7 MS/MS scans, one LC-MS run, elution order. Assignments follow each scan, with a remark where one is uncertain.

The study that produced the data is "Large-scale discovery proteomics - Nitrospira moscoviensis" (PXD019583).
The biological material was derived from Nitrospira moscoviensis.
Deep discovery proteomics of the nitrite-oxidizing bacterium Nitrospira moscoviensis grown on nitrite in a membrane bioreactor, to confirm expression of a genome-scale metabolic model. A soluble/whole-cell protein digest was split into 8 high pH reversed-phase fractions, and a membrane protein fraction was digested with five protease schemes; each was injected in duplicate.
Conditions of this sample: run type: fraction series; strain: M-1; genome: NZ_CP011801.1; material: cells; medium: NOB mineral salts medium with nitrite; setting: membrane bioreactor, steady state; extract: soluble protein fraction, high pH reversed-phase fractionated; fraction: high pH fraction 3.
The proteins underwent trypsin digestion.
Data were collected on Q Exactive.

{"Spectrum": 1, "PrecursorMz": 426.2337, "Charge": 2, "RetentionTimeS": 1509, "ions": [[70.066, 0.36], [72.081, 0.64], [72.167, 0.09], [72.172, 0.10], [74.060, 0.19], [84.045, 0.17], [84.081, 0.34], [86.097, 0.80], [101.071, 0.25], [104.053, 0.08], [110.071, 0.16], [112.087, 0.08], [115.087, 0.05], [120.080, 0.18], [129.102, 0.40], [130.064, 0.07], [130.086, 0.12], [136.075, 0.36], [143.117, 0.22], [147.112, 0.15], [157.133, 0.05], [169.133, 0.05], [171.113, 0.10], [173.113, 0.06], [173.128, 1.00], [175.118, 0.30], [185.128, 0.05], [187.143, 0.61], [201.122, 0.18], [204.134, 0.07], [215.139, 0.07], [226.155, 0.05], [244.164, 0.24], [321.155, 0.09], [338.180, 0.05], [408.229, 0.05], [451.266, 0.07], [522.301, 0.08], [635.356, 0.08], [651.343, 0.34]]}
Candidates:
* TVEALYR | low, 50%
* SLAEIYR | low, 45%
Another sequence also explains some of the peaks.
Annotated peaks, taking the likeliest candidate: a2 173.128; L/I immonium 86.097; V immonium 72.081; Y immonium 136.075; y5 651.343; y1 175.118; a1 74.060; b2 201.122; E-H2O immonium 84.045; y2-NH3 321.155; y4 522.301; R-NH3 immonium 112.087; y3 451.266; int AL-CO 157.133; y2 338.180; int AL 185.128

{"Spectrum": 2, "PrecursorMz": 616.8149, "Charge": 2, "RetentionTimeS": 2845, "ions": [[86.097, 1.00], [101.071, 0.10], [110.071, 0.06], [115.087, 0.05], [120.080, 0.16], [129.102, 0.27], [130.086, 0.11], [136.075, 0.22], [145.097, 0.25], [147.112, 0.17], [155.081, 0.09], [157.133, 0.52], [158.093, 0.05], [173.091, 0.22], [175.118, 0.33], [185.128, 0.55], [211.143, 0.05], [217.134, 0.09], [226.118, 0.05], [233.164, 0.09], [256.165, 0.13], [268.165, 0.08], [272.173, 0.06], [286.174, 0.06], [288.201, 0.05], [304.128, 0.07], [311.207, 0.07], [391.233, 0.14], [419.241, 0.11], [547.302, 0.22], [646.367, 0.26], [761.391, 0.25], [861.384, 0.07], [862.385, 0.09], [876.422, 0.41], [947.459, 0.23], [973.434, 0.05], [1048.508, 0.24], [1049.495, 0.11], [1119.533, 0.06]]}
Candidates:
* LATADDVQMLR | high, 99%
Modified residues: none
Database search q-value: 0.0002
Annotated peaks: L/I immonium 86.097; b2 185.128; a2 157.133; y7 876.422; y1 175.118; y5 646.367; int AT-CO 145.097; y6 761.391; y9 1048.508; y8 947.459; y4 547.302; int AT 173.091; y3 419.241; Q immonium 101.071; int AT-H2O 155.081; b3-H2O 268.165; b3 286.174; y10 1119.533; y2 288.201; y1-NH3 158.093

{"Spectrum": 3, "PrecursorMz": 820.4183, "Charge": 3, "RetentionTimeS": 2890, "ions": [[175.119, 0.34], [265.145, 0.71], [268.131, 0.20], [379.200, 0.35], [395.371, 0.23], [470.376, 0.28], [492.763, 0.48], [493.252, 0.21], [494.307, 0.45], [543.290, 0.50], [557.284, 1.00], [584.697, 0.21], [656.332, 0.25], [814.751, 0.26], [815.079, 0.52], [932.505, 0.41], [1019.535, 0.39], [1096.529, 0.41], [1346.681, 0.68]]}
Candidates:
* RRTDVEINEPETSGTVLSNVSR | fairly high, 90%
Modified residues: none
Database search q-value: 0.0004
Annotated peaks: b9++ 557.284; b4++ 265.145; y13 1346.681; precursor-NH3+++ iso1 815.079; b8++ 492.763; y9 932.505; b9-NH3 1096.529; y10 1019.535; b6++ 379.200; y1 175.119; precursor-NH3+++ 814.751

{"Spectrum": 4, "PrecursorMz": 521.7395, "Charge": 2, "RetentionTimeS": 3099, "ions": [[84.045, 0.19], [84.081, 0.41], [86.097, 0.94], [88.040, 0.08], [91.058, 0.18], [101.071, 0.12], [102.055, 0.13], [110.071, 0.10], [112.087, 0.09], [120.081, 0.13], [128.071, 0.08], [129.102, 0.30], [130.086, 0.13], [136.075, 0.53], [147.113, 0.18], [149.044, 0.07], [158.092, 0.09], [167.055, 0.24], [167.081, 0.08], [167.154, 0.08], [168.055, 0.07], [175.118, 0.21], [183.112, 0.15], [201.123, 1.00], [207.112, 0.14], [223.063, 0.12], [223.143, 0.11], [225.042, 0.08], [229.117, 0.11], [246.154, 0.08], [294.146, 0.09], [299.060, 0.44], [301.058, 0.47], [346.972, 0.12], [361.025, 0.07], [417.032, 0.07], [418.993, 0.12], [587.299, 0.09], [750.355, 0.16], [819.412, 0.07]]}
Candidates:
* DIYDELM[Oxidation]K | fairly high, 90%
Modified residues: oxidation on M7
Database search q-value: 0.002
Annotated peaks: a2 201.123; L/I immonium 86.097; Y immonium 136.075; K-NH3 immonium 84.081; y1-H2O 129.102; E-H2O immonium 84.045; y1 147.113; E immonium 102.055; y1-NH3 130.086; b2 229.117; y2 294.146; a1 88.040

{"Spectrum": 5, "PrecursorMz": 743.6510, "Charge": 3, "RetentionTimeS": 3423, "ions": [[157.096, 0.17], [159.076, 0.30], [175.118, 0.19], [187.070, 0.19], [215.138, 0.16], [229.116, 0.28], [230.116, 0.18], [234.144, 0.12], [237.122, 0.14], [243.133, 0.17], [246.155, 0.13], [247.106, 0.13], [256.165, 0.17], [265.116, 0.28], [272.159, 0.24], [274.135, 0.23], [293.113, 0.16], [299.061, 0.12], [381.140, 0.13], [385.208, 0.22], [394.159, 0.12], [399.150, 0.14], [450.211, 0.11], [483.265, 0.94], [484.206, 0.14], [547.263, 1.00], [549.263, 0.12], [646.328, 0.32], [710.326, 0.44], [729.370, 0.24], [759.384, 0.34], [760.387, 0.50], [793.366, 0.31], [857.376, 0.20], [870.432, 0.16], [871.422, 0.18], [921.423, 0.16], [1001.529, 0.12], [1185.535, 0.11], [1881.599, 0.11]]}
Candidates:
* SAIEGETYEYTQM[Oxidation]YPGM[Oxidation]AR | fairly high, 90%
Modified residues: oxidation on M13 and oxidation on M17
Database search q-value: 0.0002
Annotated peaks: y5 547.263; y5-CH4SO 483.265; y6 710.326; y6-CH4SO 646.328; y7-CH4SO 793.366; b2 159.076; b3 272.159; y5++ 274.135; y1 175.118; y8-CH4SO 921.423; y2 246.155; int ETY 394.159; y4 450.211; y10-CH4SO 1185.535

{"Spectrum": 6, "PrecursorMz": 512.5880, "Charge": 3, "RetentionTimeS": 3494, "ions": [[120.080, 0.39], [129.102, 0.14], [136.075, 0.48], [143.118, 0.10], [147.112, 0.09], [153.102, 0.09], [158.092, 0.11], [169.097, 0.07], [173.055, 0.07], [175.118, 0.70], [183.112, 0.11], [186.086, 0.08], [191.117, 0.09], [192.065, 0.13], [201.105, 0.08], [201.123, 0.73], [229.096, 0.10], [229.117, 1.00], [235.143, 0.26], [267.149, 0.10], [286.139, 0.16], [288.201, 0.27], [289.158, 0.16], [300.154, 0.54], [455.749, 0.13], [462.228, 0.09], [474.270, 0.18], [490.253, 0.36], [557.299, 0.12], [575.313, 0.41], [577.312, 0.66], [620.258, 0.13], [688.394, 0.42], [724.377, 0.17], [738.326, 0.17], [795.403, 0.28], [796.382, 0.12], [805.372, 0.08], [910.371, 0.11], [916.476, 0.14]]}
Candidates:
* YVGDGQPMITGLER | fairly high, 90%
Modified residues: none
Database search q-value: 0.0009
Annotated peaks: y1 175.118; int GLE 300.154; Y immonium 136.075; y6 688.394; y5 575.313; a2 235.143; y4 474.270; y8 916.476; b6 620.258; y5-H2O 557.299; y1-NH3 158.092

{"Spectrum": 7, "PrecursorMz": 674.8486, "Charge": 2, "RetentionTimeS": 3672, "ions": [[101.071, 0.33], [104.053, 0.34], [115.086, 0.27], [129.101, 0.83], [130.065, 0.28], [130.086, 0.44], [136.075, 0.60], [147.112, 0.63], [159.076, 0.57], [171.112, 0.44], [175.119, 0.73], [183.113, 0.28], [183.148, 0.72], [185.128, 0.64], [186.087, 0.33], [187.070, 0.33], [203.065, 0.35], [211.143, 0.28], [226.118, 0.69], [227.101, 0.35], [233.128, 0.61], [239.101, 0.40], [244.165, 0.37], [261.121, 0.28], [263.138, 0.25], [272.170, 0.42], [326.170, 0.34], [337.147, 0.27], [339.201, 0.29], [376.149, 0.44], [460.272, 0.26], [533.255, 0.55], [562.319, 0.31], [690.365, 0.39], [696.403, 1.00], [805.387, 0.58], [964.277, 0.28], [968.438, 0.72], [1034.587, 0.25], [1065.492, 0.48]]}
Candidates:
* LGIPYDTEEALK | high, 99%
Modified residues: none
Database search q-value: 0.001
Annotated peaks: y1-H2O 129.101; y8 968.438; y1 147.112; Y immonium 136.075; y7 805.387; y9++ 533.255; y9 1065.492; int PYD 376.149; y1-NH3 130.086; b2 171.112; y6 690.365; y4 460.272